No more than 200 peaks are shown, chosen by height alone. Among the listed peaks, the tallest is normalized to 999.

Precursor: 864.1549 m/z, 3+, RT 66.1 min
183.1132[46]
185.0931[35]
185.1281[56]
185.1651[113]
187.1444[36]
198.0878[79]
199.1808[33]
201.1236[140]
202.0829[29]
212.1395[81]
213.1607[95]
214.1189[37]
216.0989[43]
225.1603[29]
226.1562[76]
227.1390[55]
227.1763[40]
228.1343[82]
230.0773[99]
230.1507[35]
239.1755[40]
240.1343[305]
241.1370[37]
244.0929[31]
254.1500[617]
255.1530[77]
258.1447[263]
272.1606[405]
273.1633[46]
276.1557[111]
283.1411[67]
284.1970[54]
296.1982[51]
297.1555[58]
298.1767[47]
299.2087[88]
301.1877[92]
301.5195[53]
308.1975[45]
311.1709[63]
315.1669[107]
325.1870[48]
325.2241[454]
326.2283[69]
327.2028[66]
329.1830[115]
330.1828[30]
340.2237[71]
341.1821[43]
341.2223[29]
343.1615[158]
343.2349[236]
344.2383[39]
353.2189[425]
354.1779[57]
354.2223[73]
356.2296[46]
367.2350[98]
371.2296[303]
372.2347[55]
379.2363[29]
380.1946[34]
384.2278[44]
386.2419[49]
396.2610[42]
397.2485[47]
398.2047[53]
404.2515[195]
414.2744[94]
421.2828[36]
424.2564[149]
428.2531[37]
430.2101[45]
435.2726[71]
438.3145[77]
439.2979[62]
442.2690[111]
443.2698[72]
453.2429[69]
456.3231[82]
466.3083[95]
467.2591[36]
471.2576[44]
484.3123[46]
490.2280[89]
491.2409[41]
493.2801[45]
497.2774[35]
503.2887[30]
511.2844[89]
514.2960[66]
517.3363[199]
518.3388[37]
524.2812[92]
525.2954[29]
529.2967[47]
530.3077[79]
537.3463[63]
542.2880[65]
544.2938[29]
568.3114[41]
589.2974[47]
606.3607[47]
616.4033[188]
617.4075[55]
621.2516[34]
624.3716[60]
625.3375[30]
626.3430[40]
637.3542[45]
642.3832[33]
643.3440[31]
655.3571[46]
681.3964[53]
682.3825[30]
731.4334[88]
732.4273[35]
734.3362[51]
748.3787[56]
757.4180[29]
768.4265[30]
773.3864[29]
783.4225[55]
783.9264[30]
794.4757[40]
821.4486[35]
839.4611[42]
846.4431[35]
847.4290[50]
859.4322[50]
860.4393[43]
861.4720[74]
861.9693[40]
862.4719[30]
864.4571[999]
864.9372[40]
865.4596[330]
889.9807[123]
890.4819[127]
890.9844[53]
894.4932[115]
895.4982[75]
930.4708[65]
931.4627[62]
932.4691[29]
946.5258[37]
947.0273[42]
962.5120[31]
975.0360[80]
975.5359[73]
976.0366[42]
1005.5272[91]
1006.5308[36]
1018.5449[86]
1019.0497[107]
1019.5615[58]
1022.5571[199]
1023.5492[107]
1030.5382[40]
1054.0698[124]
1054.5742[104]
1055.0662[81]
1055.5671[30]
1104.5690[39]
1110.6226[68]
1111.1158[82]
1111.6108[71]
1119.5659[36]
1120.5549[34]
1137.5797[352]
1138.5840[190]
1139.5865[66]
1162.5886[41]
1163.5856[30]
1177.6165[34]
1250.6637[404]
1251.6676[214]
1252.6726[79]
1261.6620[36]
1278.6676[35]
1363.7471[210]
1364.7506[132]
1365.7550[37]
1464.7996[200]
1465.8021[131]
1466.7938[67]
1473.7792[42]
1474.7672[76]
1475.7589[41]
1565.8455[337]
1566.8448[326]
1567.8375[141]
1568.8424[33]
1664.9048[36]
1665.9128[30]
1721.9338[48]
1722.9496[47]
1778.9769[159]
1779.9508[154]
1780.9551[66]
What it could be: {"LGTVIASGIGGVTTLLDQYDVLKEK": "secure"}
Precursor error: +6.3 ppm
Explained intensity: 55%
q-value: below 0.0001
From protein: 3-oxoacyl-[acyl-carrier-protein] synthase 2 (OGH68_10895, A0ABY6I6U0)
Observed mass: 2589.443 Da
Order taken from the database: L1-T3, E24-K25
Peak annotations:
mz,ion
254.1500,b3-H2O
353.2189,b4-H2O
272.1606,b3
1250.6637,y10
1137.5797,y9
1565.8455,y13
1566.8448,y13 isotope
371.2296,b4
258.1447,y2-H2O
343.2349,a4
1251.6676,y10 isotope
1363.7471,y11
1464.7996,y12
517.3363,y4
1022.5571,y8
404.2515,y3
1138.5840,y9 isotope
616.4033,y5
1567.8375,y13 2nd isotope
201.1236,int. TV
1364.7506,y11 isotope
1465.8021,y12 isotope
890.4819,y16²⁺ isotope
1054.0698,y20²⁺
889.9807,y16²⁺
894.4932,y7
329.1830,int. IASG
185.1651,int. VI-CO
276.1557,y2
315.1669,int. SGIG
1019.0497,y19²⁺ isotope
1054.5742,y20²⁺ isotope
213.1607,int. VI
466.3083,b5-H2O
1005.5272,y8-NH3
731.4334,y6
1018.5449,y19²⁺
228.1343,int. GIG
975.0360,y18²⁺
1252.6726,y10 2nd isotope
198.0878,int. ASG-H2O
255.1530,b3-H2O isotope
895.4982,y7 isotope
861.4720,y15²⁺
354.2223,b4-H2O isotope
975.5359,y18²⁺ isotope
1466.7938,y12 2nd isotope
1139.5865,y9 2nd isotope
327.2028,int. IGGV
624.3716,b7-H2O
185.1281,int. IA
617.4075,y5 isotope
783.4225,y13²⁺
372.2347,b4 isotope
284.1970,int. VIA
890.9844,y16²⁺ 2nd isotope
681.3964,b8-H2O
386.2419,y3-H2O
1721.9338,y15
1722.9496,y15 isotope
183.1132,int. TV-H2O
273.1633,b3 isotope
484.3123,b5
216.0989,int. ASG
947.0273,y17²⁺ isotope
976.0366,y18²⁺ 2nd isotope
227.1763,int. LL
861.9693,y15²⁺ isotope
794.4757,b9-H2O
344.2383,a4 isotope
946.5258,y17²⁺
518.3388,y4 isotope
214.1189,int. GGV
1365.7550,y11 2nd isotope
1006.5308,y8-NH3 isotope
1664.9048,y14
1119.5659,y9-H2O
1120.5549,y9-NH3
642.3832,b7
199.1808,int. LL-CO
1568.8424,y13 3rd isotope
244.0929,int. DQ
330.1828,int. IASG isotope
1665.9128,y14 isotope
783.9264,y13²⁺ isotope
862.4719,y15²⁺ 2nd isotope
682.3825,y11²⁺

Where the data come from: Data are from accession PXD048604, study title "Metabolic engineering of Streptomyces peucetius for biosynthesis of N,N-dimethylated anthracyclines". This sample is of Streptomyces peucetius subsp. caesius origin. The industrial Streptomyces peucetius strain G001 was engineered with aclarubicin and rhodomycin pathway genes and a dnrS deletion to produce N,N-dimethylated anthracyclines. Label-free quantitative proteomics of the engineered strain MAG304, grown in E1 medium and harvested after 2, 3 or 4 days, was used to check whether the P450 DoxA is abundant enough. Protease used: trypsin. Peptides were fragmented with HCD and the spectra were recorded on Q Exactive HF.